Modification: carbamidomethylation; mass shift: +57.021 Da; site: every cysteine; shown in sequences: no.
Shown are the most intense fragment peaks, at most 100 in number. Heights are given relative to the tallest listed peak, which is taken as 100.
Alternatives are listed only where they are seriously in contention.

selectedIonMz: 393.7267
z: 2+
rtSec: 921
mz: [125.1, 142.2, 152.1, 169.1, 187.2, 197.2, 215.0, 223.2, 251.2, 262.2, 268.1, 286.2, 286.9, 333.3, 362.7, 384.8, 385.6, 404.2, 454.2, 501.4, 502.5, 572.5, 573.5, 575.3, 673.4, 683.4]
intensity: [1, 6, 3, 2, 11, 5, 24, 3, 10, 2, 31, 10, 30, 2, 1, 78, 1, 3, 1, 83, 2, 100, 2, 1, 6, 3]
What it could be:
1) LTAPAASR | 0.99
Modified residues: none
Formula: C33H59N11O11
Precursor mass error: -0.9 ppm
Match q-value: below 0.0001
Order not fixed by the main ion series: S7-R8
Ions assigned: 572.5 -> y6, 501.4 -> y5, 384.8 -> precursor-H2O²⁺, 268.1 -> b3-H2O, 286.9 -> y6²⁺, 215.0 -> b2, 187.2 -> a2, 286.2 -> b3, 251.2 -> y5²⁺, 673.4 -> y7, 197.2 -> b2-H2O, 404.2 -> y4, 573.5 -> y6 iso1, 333.3 -> y3, 262.2 -> y2, 502.5 -> y5 iso1

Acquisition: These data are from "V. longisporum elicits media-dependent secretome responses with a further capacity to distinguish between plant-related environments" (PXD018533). Organism(s): Verticillium longisporum. The sample: strain: Vl43; material: culture supernatant (exoproteome); medium: simulated xylem medium; time: 4 days in test medium after 4 days pre-culture. For digestion, trypsin was used. Instrument and fragmentation method: LTQ Orbitrap Velos, CID. Expect fragment mass errors of up to 0.5 m/z.